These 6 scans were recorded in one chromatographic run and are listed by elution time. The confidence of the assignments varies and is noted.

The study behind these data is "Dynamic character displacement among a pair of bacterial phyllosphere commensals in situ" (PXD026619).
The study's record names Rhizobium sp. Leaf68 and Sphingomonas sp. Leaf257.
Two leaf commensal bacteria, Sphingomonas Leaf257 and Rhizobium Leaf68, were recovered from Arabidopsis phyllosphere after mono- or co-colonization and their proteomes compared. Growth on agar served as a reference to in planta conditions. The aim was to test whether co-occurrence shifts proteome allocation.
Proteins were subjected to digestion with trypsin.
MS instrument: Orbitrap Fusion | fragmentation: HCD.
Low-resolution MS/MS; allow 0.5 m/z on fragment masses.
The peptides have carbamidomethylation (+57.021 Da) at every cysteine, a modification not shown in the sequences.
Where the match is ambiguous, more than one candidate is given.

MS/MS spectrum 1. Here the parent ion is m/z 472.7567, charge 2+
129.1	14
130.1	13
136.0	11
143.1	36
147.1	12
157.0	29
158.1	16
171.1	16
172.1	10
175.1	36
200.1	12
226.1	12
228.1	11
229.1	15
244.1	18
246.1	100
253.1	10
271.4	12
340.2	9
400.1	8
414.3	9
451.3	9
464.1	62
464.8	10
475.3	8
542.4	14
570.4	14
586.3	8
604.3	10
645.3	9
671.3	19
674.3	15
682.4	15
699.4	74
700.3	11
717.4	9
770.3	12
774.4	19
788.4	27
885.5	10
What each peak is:
y1	175.1
y2	246.1
y5	674.3
y6	788.4
b2	271.4
b4	570.4
b5	699.4
b6	770.3
y1-H2O	157.0
y2-H2O	228.1
y2-NH3	229.1
b2-H2O	253.1
b5-NH3	682.4
a1	129.1
parent-H2O++	464.1
b5 isotope	700.3
Candidate sequences:
1. RNWIEAR	0.90

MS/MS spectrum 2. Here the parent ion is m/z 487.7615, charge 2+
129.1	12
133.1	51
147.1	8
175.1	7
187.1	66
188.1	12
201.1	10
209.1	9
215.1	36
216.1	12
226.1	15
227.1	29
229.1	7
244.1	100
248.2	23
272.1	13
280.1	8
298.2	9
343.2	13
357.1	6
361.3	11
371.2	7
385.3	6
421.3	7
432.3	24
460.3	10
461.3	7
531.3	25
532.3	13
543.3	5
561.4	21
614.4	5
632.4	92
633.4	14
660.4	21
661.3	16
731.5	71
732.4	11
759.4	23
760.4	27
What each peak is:
y1	175.1
y2	361.3
y3	432.3
y4	561.4
y5	632.4
y6	731.5
b2	244.1
b6	614.4
b2-H2O	226.1
b2-NH3	227.1
b3 or y2-H2O	343.2
y5 isotope	633.4
y6 isotope	732.4
Candidate sequences:
1. SRVAEAWR	0.95

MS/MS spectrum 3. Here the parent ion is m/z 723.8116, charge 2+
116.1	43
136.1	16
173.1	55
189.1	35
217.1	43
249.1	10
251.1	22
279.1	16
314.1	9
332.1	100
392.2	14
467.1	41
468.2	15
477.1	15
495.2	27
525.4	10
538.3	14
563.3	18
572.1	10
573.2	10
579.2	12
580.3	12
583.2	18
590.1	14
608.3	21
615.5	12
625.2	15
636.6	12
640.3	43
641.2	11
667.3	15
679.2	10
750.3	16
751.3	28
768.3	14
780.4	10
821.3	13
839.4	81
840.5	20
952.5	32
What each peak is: no assignments
Candidate sequences: no reliable match

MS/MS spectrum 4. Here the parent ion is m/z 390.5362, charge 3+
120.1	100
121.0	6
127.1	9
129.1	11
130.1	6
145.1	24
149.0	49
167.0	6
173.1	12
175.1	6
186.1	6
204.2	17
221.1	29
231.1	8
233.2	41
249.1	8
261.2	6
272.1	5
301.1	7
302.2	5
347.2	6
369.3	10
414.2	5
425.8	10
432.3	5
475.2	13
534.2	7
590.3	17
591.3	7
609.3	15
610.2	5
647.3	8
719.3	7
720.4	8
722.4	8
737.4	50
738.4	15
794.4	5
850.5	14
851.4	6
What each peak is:
y2	204.2
y4	475.2
y5	590.3
y6	737.4
y6++	369.3
y7	850.5
y7++	425.8
b2	173.1
y1-H2O	129.1
y2-H2O	186.1
y3-H2O	301.1
y6-H2O	719.3
a2	145.1
immonium F	120.1
y5 isotope	591.3
y6 isotope	738.4
Candidate sequences:
1. ATFLFDRDGK	0.99

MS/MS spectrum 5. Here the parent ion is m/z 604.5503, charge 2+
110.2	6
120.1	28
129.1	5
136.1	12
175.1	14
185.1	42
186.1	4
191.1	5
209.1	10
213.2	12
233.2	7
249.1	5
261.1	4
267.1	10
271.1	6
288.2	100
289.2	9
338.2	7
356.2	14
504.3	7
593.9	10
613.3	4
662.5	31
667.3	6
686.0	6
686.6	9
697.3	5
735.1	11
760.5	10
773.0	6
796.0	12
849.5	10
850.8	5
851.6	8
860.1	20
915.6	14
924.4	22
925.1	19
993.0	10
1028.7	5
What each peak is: no assignments
Candidate sequences: unidentified

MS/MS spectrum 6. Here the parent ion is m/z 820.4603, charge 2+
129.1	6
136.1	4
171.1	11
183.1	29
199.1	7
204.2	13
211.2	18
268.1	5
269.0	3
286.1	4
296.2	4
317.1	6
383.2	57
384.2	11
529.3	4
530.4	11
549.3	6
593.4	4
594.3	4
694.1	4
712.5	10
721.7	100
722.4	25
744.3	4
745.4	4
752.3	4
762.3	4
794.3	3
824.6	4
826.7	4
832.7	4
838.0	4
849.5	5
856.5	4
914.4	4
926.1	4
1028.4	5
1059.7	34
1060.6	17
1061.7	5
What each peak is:
y2	204.2
y3	317.1
y5	549.3
y7	762.3
y8	849.5
y10	1059.7
y10++	530.4
y14++	721.7
b2	199.1
b3	296.2
y1-H2O	129.1
y7-NH3	745.4
y14-H2O++	712.5
a2	171.1
a3	268.1
y10 isotope	1060.6
Candidate sequences:
1. VVPLGDPLSNVTMIGK	0.98